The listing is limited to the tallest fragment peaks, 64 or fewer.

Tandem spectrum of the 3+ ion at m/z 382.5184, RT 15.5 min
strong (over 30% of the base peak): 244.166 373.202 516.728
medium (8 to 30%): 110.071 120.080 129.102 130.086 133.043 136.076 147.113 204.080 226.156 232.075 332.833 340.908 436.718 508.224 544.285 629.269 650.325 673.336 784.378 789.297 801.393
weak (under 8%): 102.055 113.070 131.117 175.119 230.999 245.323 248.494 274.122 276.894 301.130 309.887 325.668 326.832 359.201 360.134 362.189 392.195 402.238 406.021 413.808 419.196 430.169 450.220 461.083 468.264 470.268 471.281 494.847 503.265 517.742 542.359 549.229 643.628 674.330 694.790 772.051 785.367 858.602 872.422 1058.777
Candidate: IC(cam)AQEYHPK (firm, 99%)
PTMs: carbamidomethylation on C2
Molecular formula: C50H76N14O15S
Monoisotopic mass: 1144.5335 Da
Precursor mass error: -0.1 ppm
Intensity explained: 57%
Cleavages seen: 7 of 8
Assignments: 147.113 (y1), 244.166 (y2), 544.285 (y4), 673.336 (y5), 801.393 (y6), 872.422 (y7), 436.718 (y7(2+)), 516.728 (y8(2+)), 274.122 (b2), 129.102 (y1-H2O), 130.086 (y1-NH3), 226.156 (y2-H2O), 392.195 (y6-H2O(2+)), 508.224 (y8-NH3(2+)), 204.080 (int C(cam)A-CO), 232.075 (int C(cam)A), 301.130 (int YH), 360.134 (int C(cam)AQ), 430.169 (int EYH), 102.055 (immonium E), 110.071 (immonium H), 133.043 (immonium C(cam)), 136.076 (immonium Y)

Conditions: Conditions of this sample: run type: standard. Fragmentation | HCD. Material: synthetic peptides.